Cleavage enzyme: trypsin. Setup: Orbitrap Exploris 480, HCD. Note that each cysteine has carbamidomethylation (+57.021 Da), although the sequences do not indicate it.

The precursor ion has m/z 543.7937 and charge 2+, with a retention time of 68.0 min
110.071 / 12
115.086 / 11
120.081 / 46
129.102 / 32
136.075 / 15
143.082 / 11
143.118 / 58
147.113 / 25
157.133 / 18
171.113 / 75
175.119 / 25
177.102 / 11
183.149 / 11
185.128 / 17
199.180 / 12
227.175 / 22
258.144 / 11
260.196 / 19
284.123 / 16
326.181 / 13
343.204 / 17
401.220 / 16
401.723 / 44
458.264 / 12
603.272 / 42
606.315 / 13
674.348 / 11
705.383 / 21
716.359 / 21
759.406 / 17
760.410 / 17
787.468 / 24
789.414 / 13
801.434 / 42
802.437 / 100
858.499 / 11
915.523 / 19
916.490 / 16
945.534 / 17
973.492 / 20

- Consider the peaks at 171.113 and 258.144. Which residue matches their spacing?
  Spacing 87.031 -> serine (S), residue mass 87.032.

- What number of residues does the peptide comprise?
  10 residues.

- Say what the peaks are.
  y1+	175.119
y5+	603.272
y6+	716.359
y9+	973.492
b2+	171.113
b3+	258.144
a2+	143.118

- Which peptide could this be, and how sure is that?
  - IGSILPDESR - very strong, 99%

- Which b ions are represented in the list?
  b2 and b3.